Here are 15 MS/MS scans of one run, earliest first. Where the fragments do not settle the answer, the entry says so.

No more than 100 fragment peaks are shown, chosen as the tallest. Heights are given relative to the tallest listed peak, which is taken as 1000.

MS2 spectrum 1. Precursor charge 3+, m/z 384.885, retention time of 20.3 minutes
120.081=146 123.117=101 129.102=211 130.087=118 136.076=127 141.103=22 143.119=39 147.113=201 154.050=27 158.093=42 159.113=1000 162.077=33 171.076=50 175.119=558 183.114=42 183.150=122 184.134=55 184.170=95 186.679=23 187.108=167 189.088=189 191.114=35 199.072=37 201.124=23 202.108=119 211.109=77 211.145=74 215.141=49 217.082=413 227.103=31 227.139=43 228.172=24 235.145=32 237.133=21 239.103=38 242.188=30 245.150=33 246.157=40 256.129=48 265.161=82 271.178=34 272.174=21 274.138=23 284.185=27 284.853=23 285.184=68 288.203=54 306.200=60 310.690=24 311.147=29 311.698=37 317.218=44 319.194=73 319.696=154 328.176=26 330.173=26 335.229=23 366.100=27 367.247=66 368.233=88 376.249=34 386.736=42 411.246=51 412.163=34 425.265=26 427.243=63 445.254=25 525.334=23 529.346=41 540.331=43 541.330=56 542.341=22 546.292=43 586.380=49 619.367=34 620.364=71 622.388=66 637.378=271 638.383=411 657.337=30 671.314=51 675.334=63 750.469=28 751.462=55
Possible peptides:
1. SVSELPIVH[+15.9949]R (prob. 0.75)
2. none of these (prob. 0.25)
Interpreted peaks: y1-NH3 = 158.093; a2 = 159.113; y1 = 175.119; b2 = 187.108; b3-H2O = 256.129; b3 = 274.138; y2-NH3 = 311.147; y5 2+ = 319.194; y2 = 328.176; y3 = 427.243; y4 = 540.331; y5 = 637.378; y6 = 750.469

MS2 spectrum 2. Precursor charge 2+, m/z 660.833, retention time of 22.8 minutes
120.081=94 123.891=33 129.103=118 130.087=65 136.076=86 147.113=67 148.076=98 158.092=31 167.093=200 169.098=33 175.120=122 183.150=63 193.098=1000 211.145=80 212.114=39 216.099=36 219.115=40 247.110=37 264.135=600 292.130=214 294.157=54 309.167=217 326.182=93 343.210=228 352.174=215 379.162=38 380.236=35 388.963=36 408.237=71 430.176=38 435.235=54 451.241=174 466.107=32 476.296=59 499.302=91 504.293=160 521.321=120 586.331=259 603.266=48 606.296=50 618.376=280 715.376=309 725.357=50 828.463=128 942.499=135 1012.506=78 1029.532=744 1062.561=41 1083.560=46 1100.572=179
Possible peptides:
1. [+57.0215]-YASNLESGVPAR (prob. 0.75)
2. none of these (prob. 0.25)
Interpreted peaks: immonium Y = 136.076; y1-NH3 = 158.092; int. PA = 169.098; y1 = 175.120; a1 = 193.098; a2 = 264.135; b2 = 292.130; y3-NH3 = 326.182; y3 = 343.210; b3 = 379.162; y5 = 499.302; y6 = 586.331; b5 = 606.296; y7 = 715.376; y8 = 828.463; y9 = 942.499; y10-NH3 = 1012.506; y10 = 1029.532; y11-NH3 = 1083.560; y11 = 1100.572

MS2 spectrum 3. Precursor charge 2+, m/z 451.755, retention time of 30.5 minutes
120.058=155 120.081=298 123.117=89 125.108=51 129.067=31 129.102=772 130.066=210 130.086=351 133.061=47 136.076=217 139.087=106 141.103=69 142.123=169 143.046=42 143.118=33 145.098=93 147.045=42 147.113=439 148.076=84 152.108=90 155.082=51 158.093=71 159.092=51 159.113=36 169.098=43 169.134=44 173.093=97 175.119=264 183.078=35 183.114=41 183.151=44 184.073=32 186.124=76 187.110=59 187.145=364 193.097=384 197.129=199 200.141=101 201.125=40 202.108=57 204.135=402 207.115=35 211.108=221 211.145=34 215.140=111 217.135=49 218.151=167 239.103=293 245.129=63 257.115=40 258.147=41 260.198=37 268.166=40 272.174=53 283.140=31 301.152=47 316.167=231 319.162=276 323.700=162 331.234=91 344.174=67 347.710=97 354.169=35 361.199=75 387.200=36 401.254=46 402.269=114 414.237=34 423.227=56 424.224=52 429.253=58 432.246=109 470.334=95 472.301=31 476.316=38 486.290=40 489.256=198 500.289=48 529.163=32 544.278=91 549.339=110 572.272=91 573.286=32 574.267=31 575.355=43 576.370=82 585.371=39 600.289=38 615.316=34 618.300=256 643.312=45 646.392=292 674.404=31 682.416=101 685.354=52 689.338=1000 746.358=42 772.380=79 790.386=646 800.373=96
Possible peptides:
1. TAQDRLAK (prob. 0.35)
2. none of these (prob. 0.65)
Interpreted peaks: y1-H2O = 129.102; y1-NH3 = 130.086; a2 = 145.098; y1 = 147.113; b2-H2O = 155.082; b2 = 173.093; y2-H2O = 200.141; y2-NH3 = 201.125; y2 = 218.151; b3-H2O = 283.140; b3 = 301.152; y3 = 331.234; b5 = 572.272; b6 = 685.354

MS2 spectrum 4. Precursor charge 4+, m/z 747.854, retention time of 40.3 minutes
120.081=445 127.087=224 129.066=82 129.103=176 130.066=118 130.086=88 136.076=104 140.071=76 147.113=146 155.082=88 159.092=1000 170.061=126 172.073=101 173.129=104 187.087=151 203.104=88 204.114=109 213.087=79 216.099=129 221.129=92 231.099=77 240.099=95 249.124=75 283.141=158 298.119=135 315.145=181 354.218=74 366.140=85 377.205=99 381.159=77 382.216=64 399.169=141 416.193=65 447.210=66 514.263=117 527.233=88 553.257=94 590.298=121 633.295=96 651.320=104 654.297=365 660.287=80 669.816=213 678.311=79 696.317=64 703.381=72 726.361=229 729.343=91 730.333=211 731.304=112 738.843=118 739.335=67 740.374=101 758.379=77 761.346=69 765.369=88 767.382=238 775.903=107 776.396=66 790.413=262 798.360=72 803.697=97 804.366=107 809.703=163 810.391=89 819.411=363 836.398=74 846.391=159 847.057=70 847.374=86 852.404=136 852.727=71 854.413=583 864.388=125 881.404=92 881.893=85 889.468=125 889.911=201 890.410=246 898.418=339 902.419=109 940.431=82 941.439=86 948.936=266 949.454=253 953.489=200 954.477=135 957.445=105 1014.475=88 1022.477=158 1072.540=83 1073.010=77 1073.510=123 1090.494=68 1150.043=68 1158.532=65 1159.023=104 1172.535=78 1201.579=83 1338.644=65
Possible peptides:
1. GPQVYTMAPPKEEM[+31.9898]TQSQVSITC[+57.0215]M[+15.9949]VK (prob. 0.30)
2. none of these (prob. 0.70)
Interpreted peaks: a2 = 127.087; y1-H2O = 129.103; y1-NH3 = 130.086; immonium Y = 136.076; y1 = 147.113; b2 = 155.082; b3 = 283.141; y5-CH4SO = 590.298; y5 = 654.297; y6-CH4SO = 703.381; y6 = 767.382; y7-CH4SO = 790.413; y7-H2O = 836.398; y7 = 854.413; y8 = 953.489; y17 2+ = 1022.477

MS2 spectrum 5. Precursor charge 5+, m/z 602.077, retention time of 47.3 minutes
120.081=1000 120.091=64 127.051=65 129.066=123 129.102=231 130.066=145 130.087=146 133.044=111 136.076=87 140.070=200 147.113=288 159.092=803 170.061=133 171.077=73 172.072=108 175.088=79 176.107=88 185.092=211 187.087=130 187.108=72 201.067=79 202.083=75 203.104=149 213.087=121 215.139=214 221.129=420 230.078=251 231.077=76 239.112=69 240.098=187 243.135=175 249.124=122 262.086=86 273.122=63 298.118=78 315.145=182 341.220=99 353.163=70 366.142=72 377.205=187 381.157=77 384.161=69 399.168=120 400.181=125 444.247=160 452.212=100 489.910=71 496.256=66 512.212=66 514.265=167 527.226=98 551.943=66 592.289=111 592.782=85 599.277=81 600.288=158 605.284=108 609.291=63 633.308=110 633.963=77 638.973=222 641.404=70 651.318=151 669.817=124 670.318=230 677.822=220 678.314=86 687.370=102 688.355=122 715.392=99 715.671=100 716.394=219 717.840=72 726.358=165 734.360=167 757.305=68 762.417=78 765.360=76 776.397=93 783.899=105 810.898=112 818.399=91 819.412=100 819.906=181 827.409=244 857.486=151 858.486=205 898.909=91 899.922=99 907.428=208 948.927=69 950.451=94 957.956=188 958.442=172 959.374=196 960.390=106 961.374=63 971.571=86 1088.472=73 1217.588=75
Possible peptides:
1. ETWQQGNTFTC[+57.0215]SVLHEGLH[+15.9949]NHHTEK (prob. 0.65)
2. none of these (prob. 0.35)
Interpreted peaks: immonium F = 120.081; y1-H2O = 129.102; y2-NH3 2+ = 130.066; y1-NH3 = 130.087; immonium C(cam) = 133.044; y1 = 147.113; immonium W = 159.092; int. GN = 172.072; int. SV = 187.108; a2 = 203.104; b2-H2O = 213.087; y4-NH3 2+ = 249.124; int. TC[+57.0215] = 262.086; int. GNT = 273.122; int. WQ = 315.145; y3 = 377.205; b3-H2O = 399.168; y11 3+ = 452.212; y12 3+ = 489.910; y4-H2O = 496.256; y4 = 514.265; b4-H2O = 527.226; y14 3+ = 551.943; y10-H2O 2+ = 600.288; y15 3+ = 605.284; y10 2+ = 609.291; y5-H2O = 633.308; y16 3+ = 638.973; y5 = 651.318; y11 2+ = 677.822; y12 2+ = 734.360; y6 = 765.360; y13 2+ = 783.899; y14-H2O 2+ = 818.399; y14 2+ = 827.409; y15-NH3 2+ = 898.909; y15 2+ = 907.428; y16-H2O 2+ = 948.927; y16 2+ = 957.956; y10 = 1217.588

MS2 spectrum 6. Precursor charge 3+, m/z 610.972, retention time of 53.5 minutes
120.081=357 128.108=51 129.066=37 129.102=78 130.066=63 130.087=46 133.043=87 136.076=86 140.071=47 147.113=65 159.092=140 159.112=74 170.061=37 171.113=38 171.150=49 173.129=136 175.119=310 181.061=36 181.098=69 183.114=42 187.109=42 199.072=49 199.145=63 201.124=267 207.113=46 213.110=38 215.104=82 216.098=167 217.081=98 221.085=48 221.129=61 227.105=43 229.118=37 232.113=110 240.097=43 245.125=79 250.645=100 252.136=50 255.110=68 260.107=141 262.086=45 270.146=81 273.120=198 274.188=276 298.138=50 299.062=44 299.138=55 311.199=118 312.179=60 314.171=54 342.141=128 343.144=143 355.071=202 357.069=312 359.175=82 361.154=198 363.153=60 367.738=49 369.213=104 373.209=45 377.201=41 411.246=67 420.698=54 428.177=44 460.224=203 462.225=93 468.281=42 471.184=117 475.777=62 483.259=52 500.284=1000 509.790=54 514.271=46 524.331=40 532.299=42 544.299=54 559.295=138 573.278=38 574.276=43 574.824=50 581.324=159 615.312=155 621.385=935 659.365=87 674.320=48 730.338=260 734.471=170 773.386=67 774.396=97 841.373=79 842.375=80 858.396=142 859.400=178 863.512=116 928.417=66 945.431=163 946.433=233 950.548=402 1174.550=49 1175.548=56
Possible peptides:
1. VTC[+57.0215]VVVDISQN[+0.9840]DPEVR (prob. 0.99)
Explained intensity: 35%
Interpreted peaks: immonium C(cam) = 133.043; a2 = 173.129; y1 = 175.119; b2-H2O = 183.114; b2 = 201.124; y4 2+ = 250.645; y2 = 274.188; int. VVD = 314.171; b3-H2O = 343.144; int. C[+57.0215]VV = 359.175; b3 = 361.154; y7-H2O 2+ = 420.698; b4 = 460.224; y4-NH3 = 483.259; y4 = 500.284; b5 = 559.295; y5 = 615.312; y6 = 730.338; b7 = 773.386; y7-NH3 = 841.373; y7-NH3 13C = 842.375; y7 = 858.396; y8 = 945.431

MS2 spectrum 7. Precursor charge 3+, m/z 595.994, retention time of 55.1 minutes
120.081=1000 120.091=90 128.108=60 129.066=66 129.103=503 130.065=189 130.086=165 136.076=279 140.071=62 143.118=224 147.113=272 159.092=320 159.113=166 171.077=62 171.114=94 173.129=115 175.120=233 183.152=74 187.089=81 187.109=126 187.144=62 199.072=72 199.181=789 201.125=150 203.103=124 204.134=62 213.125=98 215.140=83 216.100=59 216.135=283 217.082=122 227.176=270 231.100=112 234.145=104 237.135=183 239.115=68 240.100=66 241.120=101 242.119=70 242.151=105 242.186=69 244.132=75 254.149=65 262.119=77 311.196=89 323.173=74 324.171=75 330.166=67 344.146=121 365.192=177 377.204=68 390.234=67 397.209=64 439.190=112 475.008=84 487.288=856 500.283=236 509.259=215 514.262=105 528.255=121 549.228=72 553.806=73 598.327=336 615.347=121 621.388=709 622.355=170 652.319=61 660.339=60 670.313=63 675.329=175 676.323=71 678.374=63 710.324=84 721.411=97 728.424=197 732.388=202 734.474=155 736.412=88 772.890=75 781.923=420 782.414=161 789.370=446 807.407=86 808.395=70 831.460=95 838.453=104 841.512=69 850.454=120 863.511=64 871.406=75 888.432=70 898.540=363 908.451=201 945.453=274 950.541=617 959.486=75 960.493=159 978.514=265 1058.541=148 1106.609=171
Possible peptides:
1. VHQYFNVGLIQP[+15.9949]GAVK (prob. 0.45)
2. none of these (prob. 0.55)
Interpreted peaks: immonium F = 120.081; y1-H2O = 129.103; y1-NH3 = 130.086; immonium Y = 136.076; y1 = 147.113; y3 2+ = 159.113; b2 = 237.135; b3 = 365.192; y5 = 487.288; b4 = 528.255; y6-NH3 = 598.327; y6 = 615.347; b5 = 675.329; y7 = 728.424; b6 = 789.370; y8 = 841.512; b7-NH3 = 871.406; b7 = 888.432; y9 = 898.540; b8 = 945.453; b9 = 1058.541

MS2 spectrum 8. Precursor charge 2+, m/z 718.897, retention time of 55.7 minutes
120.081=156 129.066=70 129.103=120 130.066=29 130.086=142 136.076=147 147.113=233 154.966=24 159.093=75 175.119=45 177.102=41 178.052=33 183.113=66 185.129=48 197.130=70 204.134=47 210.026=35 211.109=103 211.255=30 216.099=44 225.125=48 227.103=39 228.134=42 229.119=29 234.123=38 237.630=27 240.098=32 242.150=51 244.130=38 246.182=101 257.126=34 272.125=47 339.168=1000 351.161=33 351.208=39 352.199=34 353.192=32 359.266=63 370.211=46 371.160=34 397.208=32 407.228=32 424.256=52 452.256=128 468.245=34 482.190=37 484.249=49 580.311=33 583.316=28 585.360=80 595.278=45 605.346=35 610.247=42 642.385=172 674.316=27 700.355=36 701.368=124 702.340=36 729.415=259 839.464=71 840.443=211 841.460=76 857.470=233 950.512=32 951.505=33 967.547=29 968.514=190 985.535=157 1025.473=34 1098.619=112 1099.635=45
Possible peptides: not identified

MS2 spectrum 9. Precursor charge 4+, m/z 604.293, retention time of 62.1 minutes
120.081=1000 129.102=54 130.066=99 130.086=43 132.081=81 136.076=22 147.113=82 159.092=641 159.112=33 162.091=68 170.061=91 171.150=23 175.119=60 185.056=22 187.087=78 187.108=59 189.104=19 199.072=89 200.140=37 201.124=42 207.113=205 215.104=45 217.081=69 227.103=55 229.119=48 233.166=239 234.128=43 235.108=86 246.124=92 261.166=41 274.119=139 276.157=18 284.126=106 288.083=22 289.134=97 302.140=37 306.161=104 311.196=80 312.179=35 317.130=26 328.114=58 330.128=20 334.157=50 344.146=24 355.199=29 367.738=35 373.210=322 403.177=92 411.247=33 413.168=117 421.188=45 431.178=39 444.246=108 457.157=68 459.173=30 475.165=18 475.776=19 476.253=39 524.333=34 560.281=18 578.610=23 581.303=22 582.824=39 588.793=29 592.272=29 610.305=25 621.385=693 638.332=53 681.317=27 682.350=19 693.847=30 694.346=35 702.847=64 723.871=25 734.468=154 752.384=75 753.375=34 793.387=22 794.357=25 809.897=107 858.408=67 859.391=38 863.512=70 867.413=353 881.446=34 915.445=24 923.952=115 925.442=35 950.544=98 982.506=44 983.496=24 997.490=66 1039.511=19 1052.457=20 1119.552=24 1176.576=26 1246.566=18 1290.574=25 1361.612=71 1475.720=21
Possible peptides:
1. FSWFIDDVEVH[+57.0215]TAQTHAPEK (prob. 0.70)
2. none of these (prob. 0.30)
Interpreted peaks: immonium F = 120.081; y1-H2O = 129.102; y2-NH3 2+ = 130.066; y1-NH3 = 130.086; y1 = 147.113; immonium W = 159.092; y3 2+ = 187.108; int. ID-CO = 201.124; a2 = 207.113; int. DV = 215.104; int. PE = 227.103; int. ID = 229.119; b2 = 235.108; int. SW-CO = 246.124; int. SW = 274.119; y2 = 276.157; int. WF-CO = 306.161; int. DDV = 330.128; int. WF = 334.157; int. IDD = 344.146; y3-H2O = 355.199; y3 = 373.210; b3-H2O = 403.177; b3 = 421.188; y4 = 444.246; int. DDVE = 459.173; y15 3+ = 578.610; y5 = 581.303; y10 2+ = 588.793; y11 2+ = 638.332; b17 3+ = 681.317; y6 = 682.350; y12-H2O 2+ = 693.847; y12-H2O 2+ 13C = 694.346; y12 2+ = 702.847; y13 2+ = 752.384; y7-NH3 = 793.387; y14 2+ = 809.897; y15-H2O 2+ = 858.408; y15 2+ = 867.413; y8 = 881.446; y16-NH3 2+ = 915.445; y16 2+ = 923.952; y9 = 982.506; y17 2+ = 997.490; y10 = 1176.576

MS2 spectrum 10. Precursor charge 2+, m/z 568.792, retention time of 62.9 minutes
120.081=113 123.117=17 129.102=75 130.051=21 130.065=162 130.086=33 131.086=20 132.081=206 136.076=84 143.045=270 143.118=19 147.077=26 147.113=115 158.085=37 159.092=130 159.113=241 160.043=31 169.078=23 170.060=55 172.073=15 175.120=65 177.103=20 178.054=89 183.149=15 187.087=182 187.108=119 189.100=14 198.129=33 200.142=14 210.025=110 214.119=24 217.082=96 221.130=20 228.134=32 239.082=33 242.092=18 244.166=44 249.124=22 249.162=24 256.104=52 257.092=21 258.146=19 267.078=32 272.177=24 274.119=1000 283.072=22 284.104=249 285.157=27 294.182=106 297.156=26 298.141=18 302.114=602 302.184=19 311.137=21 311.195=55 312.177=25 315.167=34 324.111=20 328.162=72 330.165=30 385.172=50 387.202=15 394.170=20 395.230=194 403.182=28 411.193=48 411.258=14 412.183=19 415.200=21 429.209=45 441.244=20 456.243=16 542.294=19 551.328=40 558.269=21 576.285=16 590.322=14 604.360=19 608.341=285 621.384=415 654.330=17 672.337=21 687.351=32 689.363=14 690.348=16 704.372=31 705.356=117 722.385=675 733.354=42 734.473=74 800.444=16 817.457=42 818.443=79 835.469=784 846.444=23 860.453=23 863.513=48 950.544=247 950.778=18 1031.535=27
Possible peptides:
1. DWLNGK[+27.9949]TFK (prob. 0.90)
Explained intensity: 57%
Interpreted peaks: immonium F = 120.081; y1-H2O = 129.102; y1-NH3 = 130.086; y1 = 147.113; immonium W = 159.092; int. NG = 172.073; int. LN-CO = 200.142; int. GK[+27.9949] = 214.119; int. TF-CO = 221.130; int. LN = 228.134; int. TF = 249.124; int. K[+27.9949]T = 258.146; a2 = 274.119; b2-H2O = 284.104; int. LNG = 285.157; y2 = 294.182; int. GK[+27.9949]T-H2O = 297.156; b2 = 302.114; int. GK[+27.9949]T = 315.167; int. NGK[+27.9949] = 328.162; a3 = 387.202; y3 = 395.230; b3 = 415.200; int. NGK[+27.9949]T = 429.209; int. LNGK[+27.9949] = 441.244; y5 = 608.341; y6-H2O = 704.372; y6-NH3 = 705.356; y6 = 722.385; y7-H2O = 817.457; y7-NH3 = 818.443; y7 = 835.469

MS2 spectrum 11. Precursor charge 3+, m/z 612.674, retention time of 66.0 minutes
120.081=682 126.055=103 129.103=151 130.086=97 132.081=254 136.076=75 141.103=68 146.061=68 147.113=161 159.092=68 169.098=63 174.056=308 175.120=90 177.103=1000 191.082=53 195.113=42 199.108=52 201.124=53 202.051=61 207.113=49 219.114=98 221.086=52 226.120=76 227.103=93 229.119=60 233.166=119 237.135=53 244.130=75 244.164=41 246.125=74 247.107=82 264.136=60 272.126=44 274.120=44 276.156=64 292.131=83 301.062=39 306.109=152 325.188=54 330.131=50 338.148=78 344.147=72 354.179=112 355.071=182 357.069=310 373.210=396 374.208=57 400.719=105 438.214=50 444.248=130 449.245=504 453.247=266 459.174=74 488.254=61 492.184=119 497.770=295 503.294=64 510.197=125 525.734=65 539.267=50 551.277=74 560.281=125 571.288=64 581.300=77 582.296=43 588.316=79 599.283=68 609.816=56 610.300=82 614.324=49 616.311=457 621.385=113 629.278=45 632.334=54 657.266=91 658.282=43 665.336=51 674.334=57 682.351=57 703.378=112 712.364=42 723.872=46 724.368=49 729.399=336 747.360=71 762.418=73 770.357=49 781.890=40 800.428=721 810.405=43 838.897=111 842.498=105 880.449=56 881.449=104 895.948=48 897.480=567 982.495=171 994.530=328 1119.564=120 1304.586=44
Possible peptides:
1. [+57.0215]-APQVYILPPPAEQLSR (prob. 0.70)
2. none of these (prob. 0.30)
Interpreted peaks: immonium Y = 136.076; y1 = 175.120; b2 = 226.120; int. PQV = 325.188; b3 = 354.179; y7 2+ = 400.719; y8 2+ = 449.245; b4 = 453.247; int. PQVY = 488.254; y9 2+ = 497.770; y4 = 503.294; a5 = 588.316; b5-NH3 = 599.283; y5-H2O = 614.324; b5 = 616.311; y5 = 632.334; y6 = 703.378; b6-NH3 = 712.364; b6 = 729.399; y7 = 800.428; y8-NH3 = 880.449; y8 = 897.480; y9 = 994.530

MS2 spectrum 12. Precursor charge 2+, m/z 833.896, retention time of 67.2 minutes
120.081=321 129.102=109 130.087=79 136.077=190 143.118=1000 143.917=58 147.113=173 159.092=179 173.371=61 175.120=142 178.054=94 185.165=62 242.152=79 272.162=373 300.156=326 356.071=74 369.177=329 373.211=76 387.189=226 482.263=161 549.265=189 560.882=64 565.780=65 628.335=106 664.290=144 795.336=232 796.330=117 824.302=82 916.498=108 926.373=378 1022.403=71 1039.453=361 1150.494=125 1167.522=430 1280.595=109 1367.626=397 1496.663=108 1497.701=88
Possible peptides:
1. [+57.0215]-IESIQLMMDSETGR (prob. 0.75)
2. IE[+57.0215]SIQLMMDSETGR (prob. 0.10)
3. none of these (prob. 0.15)
The peaks do not settle the modification site.
Interpreted peaks (top candidate): a1 = 143.118; y1 = 175.120; int. IQ = 242.152; a2 = 272.162; b2 = 300.156; b3-H2O = 369.177; b3 = 387.189; b4-H2O = 482.263; y5 = 549.265; b5 = 628.335; y6 = 664.290; y7 = 795.336; y8 = 926.373; y9 = 1039.453; y10-NH3 = 1150.494; y10 = 1167.522; y11 = 1280.595; y12 = 1367.626; y13 = 1496.663

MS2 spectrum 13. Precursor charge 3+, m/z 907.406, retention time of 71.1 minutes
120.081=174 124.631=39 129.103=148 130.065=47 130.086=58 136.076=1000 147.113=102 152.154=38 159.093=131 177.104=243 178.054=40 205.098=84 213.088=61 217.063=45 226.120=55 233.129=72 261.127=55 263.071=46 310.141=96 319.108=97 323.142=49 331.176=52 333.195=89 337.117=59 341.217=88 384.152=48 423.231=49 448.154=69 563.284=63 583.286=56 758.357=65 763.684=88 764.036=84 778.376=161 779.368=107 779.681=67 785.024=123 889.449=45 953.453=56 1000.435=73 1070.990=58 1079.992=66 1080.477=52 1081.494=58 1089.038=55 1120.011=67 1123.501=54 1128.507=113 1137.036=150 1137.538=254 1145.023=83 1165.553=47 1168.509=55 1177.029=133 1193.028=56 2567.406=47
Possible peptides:
1. GFYPPDIYVEWQM[+15.9949]N[+0.9840]GQPQENYK (prob. 0.70)
2. GFYPPDIYVEWQ[+0.9840]M[+15.9949]NGQPQENYK (prob. 0.10)
3. GFYPPDIYVEWQM[+15.9949]NGQ[+0.9840]PQENYK (prob. 0.05)
4. none of these (prob. 0.15)
The peaks do not settle the modification site.
Interpreted peaks (top candidate): immonium F = 120.081; y1-H2O = 129.103; y1-NH3 = 130.086; immonium Y = 136.076; y1 = 147.113; immonium W = 159.093; a2 = 177.104; b2 = 205.098; int. PD = 213.088; int. QP = 226.120; int. YP-CO = 233.129; int. YP = 261.127; int. M[+15.9949]N[+0.9840] = 263.071; int. PPD = 310.141; int. QM[+15.9949]N[+0.9840]G = 448.154; y6 = 778.376; y19 3+ = 785.024; b8 = 953.453; y18 2+ = 1128.507; y19-NH3 2+ = 1168.509; y19 2+ = 1177.029

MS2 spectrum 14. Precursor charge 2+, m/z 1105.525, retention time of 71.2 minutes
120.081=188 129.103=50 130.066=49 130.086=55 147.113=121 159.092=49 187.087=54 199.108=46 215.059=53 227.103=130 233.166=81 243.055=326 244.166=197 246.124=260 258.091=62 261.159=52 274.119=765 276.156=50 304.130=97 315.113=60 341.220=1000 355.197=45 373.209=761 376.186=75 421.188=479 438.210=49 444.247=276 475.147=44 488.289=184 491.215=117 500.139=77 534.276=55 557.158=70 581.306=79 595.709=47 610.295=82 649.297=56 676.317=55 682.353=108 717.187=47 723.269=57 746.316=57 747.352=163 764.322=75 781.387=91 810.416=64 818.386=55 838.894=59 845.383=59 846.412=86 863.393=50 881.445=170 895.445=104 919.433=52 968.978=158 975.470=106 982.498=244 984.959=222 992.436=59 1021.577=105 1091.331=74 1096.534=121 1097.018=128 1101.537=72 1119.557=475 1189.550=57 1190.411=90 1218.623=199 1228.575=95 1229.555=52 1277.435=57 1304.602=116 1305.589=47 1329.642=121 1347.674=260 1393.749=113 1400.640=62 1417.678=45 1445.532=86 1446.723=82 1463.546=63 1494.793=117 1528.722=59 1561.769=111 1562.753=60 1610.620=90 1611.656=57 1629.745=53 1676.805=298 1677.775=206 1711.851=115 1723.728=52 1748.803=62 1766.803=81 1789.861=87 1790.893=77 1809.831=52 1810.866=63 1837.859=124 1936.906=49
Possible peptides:
1. SWFIDDVEVHTAQTHAPEK (prob. 0.90)
Explained intensity: 60%
Specificity: one end was not made by the enzyme
Interpreted peaks: immonium F = 120.081; y1-H2O = 129.103; y1-NH3 = 130.086; y1 = 147.113; immonium W = 159.092; int. PE-CO = 199.108; int. PE = 227.103; int. FI-CO = 233.166; a2 = 246.124; int. FI = 261.159; b2 = 274.119; y2 = 276.156; y3-H2O = 355.197; y3 = 373.209; int. FID = 376.186; b3 = 421.188; int. HTAQ = 438.210; y4 = 444.247; int. FIDD = 491.215; b4 = 534.276; y5 = 581.306; b5 = 649.297; y6 = 682.353; b6-H2O = 746.316; b6 = 764.322; y14 2+ = 781.387; y7 = 810.416; y15 2+ = 838.894; b7-H2O = 845.383; b7 = 863.393; y8 = 881.445; y16 2+ = 895.445; b16 2+ = 919.433; y17 2+ = 968.978; y9 = 982.498; b8 = 992.436; parent-H2O 2+ = 1096.534; parent-NH3 2+ = 1097.018; y10-H2O = 1101.537; y10 = 1119.557; y11 = 1218.623; b10 = 1228.575; y12-H2O = 1329.642; y12 = 1347.674; b12 = 1400.640; y13 = 1446.723; b13 = 1528.722; y14 = 1561.769; b14 = 1629.745; y15 = 1676.805; b15-H2O = 1748.803; b15 = 1766.803; y16 = 1789.861; b16 = 1837.859

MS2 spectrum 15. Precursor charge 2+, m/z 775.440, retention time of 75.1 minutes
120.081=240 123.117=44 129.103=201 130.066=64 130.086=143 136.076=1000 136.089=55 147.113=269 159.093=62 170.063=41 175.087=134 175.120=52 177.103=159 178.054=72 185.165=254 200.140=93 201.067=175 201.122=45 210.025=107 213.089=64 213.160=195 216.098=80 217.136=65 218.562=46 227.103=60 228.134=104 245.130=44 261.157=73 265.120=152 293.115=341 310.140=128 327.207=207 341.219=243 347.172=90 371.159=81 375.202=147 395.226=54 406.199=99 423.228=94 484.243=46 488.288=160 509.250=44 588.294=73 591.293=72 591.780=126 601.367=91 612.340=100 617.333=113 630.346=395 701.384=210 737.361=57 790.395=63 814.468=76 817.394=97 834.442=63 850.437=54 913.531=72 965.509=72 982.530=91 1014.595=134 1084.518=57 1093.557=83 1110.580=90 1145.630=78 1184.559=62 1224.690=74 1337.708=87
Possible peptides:
1. LVNLQH[+15.9949]LDLLNNK (prob. 0.70)
2. none of these (prob. 0.30)
Interpreted peaks: y1-H2O = 129.103; y1-NH3 = 130.086; y1 = 147.113; a2 = 185.165; b2 = 213.160; y2 = 261.157; b3 = 327.207; int. LLN = 341.219; y3 = 375.202; y4 = 488.288; int. NLQH[+15.9949] = 509.250; y5 = 601.367; y10 2+ = 612.340; y8-NH3 = 965.509; y8 = 982.530; y9-NH3 = 1093.557; y9 = 1110.580; y11 = 1337.708

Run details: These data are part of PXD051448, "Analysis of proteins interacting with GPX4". The biological material was derived from Homo sapiens. Sample details: strain: HEK293T; material: cell lysate; genotype: overexpression of Flag-GPX4; extract: anti-Flag immunoprecipitation. Enzyme used for proteolysis: trypsin. These are HCD spectra acquired on LTQ Orbitrap.